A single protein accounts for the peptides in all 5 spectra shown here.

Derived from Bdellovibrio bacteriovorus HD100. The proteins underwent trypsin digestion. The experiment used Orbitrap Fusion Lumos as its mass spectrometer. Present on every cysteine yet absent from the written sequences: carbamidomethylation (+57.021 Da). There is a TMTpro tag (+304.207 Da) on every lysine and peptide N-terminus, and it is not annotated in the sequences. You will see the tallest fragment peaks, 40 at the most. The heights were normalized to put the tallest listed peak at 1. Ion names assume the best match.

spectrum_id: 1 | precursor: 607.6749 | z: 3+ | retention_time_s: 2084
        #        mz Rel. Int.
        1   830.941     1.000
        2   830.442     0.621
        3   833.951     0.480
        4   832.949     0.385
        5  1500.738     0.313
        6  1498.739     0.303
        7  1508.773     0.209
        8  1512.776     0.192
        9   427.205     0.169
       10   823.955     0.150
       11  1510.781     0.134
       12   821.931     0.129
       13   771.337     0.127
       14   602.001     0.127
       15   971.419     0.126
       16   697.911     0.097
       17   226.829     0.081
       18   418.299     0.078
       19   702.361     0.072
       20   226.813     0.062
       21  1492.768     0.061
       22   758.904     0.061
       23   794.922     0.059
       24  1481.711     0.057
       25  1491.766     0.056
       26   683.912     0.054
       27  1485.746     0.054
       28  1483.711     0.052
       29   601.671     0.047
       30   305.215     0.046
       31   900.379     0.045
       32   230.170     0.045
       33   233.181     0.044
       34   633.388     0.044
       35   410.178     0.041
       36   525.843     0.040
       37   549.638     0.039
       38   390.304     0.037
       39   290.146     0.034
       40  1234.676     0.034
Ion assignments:
* 427.205 = y3
* 823.955 = b9++
* 771.337 = y6
* 602.001 = p-NH3+++
* 971.419 = y8
* 697.911 = b7++
* 418.299 = b1
* 702.361 = y9++
* 601.671 = p-H2O+++
* 305.215 = tag ion
* 900.379 = y7
* 633.388 = b6++
* 410.178 = y3-NH3
* 525.843 = b4++
* 390.304 = a1
* 290.146 = y2
Top hit: LKAETNEHDR
Probability correct: 99%

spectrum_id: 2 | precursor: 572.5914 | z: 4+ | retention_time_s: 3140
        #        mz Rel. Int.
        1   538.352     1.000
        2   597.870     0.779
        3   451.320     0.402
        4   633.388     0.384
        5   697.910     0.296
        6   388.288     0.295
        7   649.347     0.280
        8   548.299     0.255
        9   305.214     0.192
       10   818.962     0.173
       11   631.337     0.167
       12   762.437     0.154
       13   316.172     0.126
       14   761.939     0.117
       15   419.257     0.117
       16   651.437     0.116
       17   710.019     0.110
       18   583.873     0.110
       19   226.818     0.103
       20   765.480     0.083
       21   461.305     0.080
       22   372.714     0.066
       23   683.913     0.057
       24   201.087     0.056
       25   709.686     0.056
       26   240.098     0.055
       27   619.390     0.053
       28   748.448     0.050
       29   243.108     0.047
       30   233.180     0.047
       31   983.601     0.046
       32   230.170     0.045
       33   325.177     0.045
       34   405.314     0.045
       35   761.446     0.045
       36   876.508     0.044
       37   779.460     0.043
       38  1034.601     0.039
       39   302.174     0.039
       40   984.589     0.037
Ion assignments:
* 538.352 = y2
* 597.870 = b5++
* 451.320 = y1
* 633.388 = b6++
* 697.910 = b7++
* 649.347 = b3
* 548.299 = b2
* 305.214 = tag ion
* 818.962 = b9++
* 631.337 = b3-H2O
* 762.437 = b4
* 761.939 = b8++
* 419.257 = b1
* 651.437 = y3
* 765.480 = y4
* 201.087 = AE internal
* 748.448 = y4-NH3
* 243.108 = QN internal
* 761.446 = KAEQ internal
* 876.508 = y5-NH3
Top hit: NETLKAEQNLSK
Probability correct: 99%

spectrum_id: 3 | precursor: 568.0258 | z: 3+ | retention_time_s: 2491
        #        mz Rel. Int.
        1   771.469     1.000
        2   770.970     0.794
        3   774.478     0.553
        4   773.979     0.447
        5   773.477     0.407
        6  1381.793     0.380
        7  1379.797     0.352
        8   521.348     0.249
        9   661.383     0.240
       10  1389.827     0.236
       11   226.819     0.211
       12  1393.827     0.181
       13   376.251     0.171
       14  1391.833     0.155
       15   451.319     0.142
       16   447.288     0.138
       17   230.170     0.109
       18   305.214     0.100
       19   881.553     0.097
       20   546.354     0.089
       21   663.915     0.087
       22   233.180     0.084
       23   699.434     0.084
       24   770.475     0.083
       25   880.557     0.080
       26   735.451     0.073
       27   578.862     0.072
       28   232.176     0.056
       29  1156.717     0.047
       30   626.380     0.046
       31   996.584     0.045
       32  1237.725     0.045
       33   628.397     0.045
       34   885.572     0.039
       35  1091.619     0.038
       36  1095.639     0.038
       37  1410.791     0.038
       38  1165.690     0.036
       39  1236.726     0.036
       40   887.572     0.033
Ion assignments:
* 521.348 = y4++
* 661.383 = b4
* 376.251 = b1
* 451.319 = y1
* 447.288 = b2
* 305.214 = tag ion
* 546.354 = b3
* 663.915 = y7++
* 578.862 = y5++
* 1156.717 = y5
* 626.380 = b7++
* 628.397 = y6++
Top hit: AAVDASKK
Probability correct: 99%

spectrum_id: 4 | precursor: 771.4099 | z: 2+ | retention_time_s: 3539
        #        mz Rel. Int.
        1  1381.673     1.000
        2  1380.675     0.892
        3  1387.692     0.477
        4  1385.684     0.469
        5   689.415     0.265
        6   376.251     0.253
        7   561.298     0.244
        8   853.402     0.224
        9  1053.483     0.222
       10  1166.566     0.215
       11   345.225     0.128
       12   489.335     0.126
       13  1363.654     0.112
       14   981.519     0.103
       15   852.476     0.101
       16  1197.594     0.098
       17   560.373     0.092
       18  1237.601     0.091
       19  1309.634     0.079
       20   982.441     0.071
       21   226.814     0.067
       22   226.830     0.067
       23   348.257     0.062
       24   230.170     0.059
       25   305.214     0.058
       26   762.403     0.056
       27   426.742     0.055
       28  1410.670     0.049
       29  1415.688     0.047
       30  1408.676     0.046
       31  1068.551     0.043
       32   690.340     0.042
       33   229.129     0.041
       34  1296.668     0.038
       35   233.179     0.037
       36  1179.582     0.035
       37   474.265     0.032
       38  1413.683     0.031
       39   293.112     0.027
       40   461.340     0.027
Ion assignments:
* 689.415 = b4
* 376.251 = b1
* 561.298 = y5
* 853.402 = y7
* 1053.483 = y9
* 1166.566 = y10
* 345.225 = y3
* 489.335 = b2
* 981.519 = b6
* 852.476 = b5
* 1197.594 = b8
* 560.373 = b3
* 982.441 = y8
* 348.257 = a1
* 305.214 = tag ion
* 762.403 = p-H2O++
* 1068.551 = b7
* 690.340 = y6
* 229.129 = y2-NH3
* 1296.668 = b9
* 1179.582 = b8-H2O
* 474.265 = y4
* 293.112 = EY internal
* 461.340 = a2
Top hit: AIAEYESEVAR
Probability correct: 99%

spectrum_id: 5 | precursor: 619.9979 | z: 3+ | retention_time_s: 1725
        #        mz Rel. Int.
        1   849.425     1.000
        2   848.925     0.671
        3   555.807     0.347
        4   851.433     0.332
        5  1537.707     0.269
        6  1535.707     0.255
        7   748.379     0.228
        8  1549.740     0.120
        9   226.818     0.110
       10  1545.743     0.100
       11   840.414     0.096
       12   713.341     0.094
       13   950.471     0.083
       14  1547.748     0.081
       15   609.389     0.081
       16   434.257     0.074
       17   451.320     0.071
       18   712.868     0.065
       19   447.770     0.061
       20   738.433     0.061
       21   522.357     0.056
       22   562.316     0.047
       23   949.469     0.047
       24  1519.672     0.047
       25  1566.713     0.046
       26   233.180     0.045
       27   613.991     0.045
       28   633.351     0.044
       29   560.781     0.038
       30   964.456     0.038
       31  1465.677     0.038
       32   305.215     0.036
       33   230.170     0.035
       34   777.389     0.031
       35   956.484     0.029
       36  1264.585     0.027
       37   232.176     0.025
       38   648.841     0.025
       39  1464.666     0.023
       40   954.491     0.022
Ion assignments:
* 555.807 = y7++
* 748.379 = b4
* 609.389 = y3
* 434.257 = b1
* 451.320 = y1
* 712.868 = y10++
* 447.770 = y5++
* 738.433 = y4
* 522.357 = y2
* 562.316 = b2
* 613.991 = p-H2O+++
* 633.351 = b3
* 560.781 = b7++
* 964.456 = b6
* 305.215 = tag ion
* 648.841 = y9++
Top hit: EQADSERESAK
Probability correct: 99%

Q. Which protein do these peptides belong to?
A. Uncharacterized protein (Bd2697, Q6MJS2).

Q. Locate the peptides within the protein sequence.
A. EQADSERESAK (94-104), LKAETNEHDR (105-114), NETLKAEQNLSK (191-202), AAVDASKK (262-269), AIAEYESEVAR (326-336).

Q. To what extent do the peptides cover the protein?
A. That is 52 of 407 residues, so 13%.